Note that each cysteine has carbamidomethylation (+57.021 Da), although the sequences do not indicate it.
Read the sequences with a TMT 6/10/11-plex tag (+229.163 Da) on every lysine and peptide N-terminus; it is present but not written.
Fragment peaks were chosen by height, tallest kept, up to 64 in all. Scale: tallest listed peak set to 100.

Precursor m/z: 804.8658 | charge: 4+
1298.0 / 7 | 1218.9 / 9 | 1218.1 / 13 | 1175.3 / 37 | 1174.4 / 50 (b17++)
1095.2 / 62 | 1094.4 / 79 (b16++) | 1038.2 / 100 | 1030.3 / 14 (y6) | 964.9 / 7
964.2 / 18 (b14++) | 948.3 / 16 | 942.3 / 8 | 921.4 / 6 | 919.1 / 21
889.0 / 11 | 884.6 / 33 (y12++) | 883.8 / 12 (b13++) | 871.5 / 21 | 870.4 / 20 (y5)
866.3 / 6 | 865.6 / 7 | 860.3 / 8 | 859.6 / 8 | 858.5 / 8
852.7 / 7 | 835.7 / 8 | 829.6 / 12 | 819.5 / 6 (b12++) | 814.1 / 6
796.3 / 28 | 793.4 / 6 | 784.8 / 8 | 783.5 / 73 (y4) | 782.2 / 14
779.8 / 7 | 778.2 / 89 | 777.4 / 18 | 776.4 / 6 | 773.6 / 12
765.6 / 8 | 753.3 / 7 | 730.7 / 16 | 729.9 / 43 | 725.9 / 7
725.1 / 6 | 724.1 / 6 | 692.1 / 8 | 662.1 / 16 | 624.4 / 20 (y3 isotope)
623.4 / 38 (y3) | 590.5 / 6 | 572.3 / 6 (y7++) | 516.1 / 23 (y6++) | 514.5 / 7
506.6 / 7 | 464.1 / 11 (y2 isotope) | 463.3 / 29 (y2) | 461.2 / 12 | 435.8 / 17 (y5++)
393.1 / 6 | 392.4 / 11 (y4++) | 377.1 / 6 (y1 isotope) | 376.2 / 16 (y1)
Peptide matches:
- VTYNNFSWHASTECFLCSCCSK	almost certain, 99%
Molecular formula: C133[13C]8H208N34[15N]2O42S4
Error: +0.1 ppm
Share of listed intensity explained: 40%
Bonds covered: 11 of 21
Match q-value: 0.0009
Neutral mass: 3215.434 Da
Order not fixed by the main ion series: V1-A10, S11-T12

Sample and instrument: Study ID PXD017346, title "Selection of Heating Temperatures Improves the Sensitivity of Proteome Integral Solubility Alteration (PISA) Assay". organism=Homo sapiens. Lysates reduced (TCEP), alkylated (iodoacetamide), SP3 on-bead Lys-C/trypsin digestion, TMT labelling, pooling, high-pH reversed-phase fractionation into 24 fractions; LC-MS/MS with FAIMS on Orbitrap Fusion. Sample details: material: cell line lysate. Proteins were digested with trypsin. MS/MS on Orbitrap Fusion, fragmentation by CID. Low-resolution MS/MS; allow 0.5 m/z on fragment masses.